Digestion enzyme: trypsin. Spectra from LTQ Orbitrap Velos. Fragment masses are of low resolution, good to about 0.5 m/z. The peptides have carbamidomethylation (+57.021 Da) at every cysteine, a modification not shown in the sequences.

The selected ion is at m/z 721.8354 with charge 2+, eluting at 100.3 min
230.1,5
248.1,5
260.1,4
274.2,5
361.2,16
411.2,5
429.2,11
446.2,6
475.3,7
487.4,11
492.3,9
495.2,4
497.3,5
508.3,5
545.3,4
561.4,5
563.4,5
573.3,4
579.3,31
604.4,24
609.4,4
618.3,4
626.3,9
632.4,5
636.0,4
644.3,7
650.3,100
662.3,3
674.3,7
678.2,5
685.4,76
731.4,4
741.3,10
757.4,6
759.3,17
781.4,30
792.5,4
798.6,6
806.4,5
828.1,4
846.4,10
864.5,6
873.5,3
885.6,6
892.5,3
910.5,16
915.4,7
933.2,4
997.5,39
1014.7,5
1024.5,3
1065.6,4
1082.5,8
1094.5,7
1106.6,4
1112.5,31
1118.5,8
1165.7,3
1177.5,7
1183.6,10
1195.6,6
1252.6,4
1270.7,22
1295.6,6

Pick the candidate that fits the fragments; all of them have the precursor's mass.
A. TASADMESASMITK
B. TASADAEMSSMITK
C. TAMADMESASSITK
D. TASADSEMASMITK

TASADSEMASMITK (D). The matched b and y ions number 15 for A, 14 for B, 6 for C and 18 for D.

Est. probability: 99%
Peak assignments: y6 650.3, y9 997.5, y5 579.3, y10 1112.5, y7 781.4, y12 1270.7, y3 361.2, y8 910.5, b5-17 429.2, y11 1183.6, b9-18 846.4, y4 492.3, b11 1082.5, b7-18 644.3, y4-17 475.3, y10-18 1094.5, b12-18 1177.5, b9 864.5, b5 446.2, b12 1195.6, y6-18 632.4, y2-18 230.1, y5-18 561.4, y2 248.1, y12^2 636.0, y12-18 1252.6, b3 260.1, b7 662.3, y8-18 892.5